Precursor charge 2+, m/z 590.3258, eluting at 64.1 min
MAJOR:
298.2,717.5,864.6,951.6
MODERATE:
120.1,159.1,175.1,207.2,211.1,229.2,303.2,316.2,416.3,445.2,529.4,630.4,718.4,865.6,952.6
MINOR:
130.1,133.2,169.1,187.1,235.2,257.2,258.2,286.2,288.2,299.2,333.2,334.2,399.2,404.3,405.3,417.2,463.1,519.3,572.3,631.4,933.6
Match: [Acetyl]-SVSFSTLIQR
P(correct): 99%
Mods: acetylation on the N-terminus
Formula: C52H86N14O17
Error: +6.4 ppm
Share of listed intensity explained: 80%
Bonds covered: 9 of 9
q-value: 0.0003
Taxon: Trypanosoma brucei
Order not fixed by the main ion series: none
Peak assignments: y(6) at 717.5; b(3)-H2O at 298.2; y(8) at 951.6; y(7) at 864.6; b(2)-H2O at 211.1; y(8) 13C at 952.6; y(6) 13C at 718.4; y(3) at 416.3; y(5) at 630.4; y(1) at 175.1; y(7) 13C at 865.6; b(3) at 316.2; immonium F at 120.1; y(4) at 529.4; y(2) at 303.2; b(4)-H2O at 445.2; b(2) at 229.2; y(2)-NH3 at 286.2; y(3)-NH3 at 399.2; a(3) at 288.2; y(5) 13C at 631.4; y(3) 13C at 417.2; y(8)-H2O at 933.6; b(4) at 463.1; b(1) at 130.1

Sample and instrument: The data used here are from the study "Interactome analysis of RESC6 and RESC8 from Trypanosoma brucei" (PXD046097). This one is from Trypanosoma brucei. Experimental condition: strain: procyclic form 29-13; material: mitochondrial extract; extract: streptavidin pulldown of biotinylated proteins; genotype: RESC8-TurboID, RESC14 RNAi. Enzymatic digestion was performed using trypsin. MS2 spectra: HCD, acquired on Orbitrap Fusion Lumos. The fragment scans are low resolution (about ±0.5 m/z).